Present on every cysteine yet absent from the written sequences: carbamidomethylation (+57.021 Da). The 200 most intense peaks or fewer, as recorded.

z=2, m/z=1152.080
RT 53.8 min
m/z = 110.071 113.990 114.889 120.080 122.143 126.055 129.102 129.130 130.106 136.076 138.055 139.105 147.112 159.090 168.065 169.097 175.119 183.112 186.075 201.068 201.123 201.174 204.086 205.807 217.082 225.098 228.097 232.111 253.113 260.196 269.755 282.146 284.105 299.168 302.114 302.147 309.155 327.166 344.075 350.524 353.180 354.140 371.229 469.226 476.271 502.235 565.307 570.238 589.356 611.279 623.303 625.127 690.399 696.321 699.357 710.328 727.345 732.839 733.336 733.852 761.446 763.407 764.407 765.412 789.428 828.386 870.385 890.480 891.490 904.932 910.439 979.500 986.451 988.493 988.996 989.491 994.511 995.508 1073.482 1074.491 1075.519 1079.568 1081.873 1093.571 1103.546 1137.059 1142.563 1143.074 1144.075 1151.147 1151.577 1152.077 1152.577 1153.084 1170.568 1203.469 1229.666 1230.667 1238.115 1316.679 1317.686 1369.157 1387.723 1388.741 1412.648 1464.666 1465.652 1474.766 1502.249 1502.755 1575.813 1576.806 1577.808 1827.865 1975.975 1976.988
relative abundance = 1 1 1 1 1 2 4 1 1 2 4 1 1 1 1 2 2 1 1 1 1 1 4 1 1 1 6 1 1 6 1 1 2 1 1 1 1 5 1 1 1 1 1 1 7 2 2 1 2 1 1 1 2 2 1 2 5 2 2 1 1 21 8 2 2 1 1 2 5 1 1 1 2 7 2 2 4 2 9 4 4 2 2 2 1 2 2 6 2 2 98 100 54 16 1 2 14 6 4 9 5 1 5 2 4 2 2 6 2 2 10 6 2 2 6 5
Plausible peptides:
- [Acetyl]-EVPCTVTSASPLEEATLSELK - 90%
PTMs: acetylation on the N-terminus | Molecular formula: C98H163N23O38S | Theoretical neutral mass: 2302.1250 Da | Bonds covered: 12 of 20 | Protein: ATP synthase peripheral stalk subunit OSCP, mitochondrial (ATP5PO, P48047) | Protein's organism: Homo sapiens | Residues whose order the peaks leave open: E1-V6, P11-E13, S18-E19
Peak annotations: 129.102 y1-H2O, 130.106 y1-H2O M+1, 147.112 y1, 260.196 y2, 371.229 y3-H2O, 469.226 int(PLEE), 476.271 y4, 589.356 y5, 690.399 y6, 710.328 b6-H2O, 761.446 y7, 890.480 y8, 1143.074 prec-H2O++, 1229.666 y11, 1230.667 y11 M+1, 1316.679 y12, 1317.686 y12 M+1, 1387.723 y13, 1474.766 y14, 1575.813 y15, 1576.806 y15 M+1, 1577.808 y15 M+2, 1827.865 b17

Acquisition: This sample is of Homo sapiens origin. Which fragmentation method? HCD.